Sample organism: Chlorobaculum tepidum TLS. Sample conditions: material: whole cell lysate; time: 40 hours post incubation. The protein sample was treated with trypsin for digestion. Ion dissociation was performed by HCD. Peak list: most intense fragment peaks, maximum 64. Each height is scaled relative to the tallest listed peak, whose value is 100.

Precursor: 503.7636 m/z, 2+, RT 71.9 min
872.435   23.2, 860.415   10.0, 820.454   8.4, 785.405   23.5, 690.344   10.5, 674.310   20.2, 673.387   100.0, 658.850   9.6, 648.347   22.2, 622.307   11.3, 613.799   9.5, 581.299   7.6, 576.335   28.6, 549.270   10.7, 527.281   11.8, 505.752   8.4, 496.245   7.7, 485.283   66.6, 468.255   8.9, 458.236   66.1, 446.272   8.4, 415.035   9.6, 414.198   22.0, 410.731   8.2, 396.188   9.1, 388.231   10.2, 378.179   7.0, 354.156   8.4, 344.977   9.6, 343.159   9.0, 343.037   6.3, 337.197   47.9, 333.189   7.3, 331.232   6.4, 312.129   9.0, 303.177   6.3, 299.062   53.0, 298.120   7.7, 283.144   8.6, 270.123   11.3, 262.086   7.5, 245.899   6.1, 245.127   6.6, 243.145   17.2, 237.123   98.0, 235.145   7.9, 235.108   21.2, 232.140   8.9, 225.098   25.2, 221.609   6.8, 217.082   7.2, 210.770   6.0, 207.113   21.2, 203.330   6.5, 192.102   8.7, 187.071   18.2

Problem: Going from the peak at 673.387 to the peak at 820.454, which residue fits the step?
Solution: Measured gap 147.067 versus residue mass 147.068: a match to phenylalanine (F).

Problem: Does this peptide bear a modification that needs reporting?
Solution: Modifications to report: none.

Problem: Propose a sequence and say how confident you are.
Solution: ADFPSGTAIK [high, 99%]

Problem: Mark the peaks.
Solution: y3 +AIK at 331.23 | y6 +SGT at 576.34 | y7 +P at 673.39 | y7++ at 337.20 | y8 +F at 820.45 | y8++ at 410.73 | b2 +AD at 187.07 | b9 at 860.42 | internal PSGT at 343.16 | internal PSGTA at 414.20 | internal PSGTAI at 527.28
Likely interfering peptide: TYFSHSHYPGGVR, charge 3, m/z 503.24; its peaks: y4 at 388.23 | y5 at 485.28 | y6 at 648.35 | y7 at 785.41 | y8 at 872.44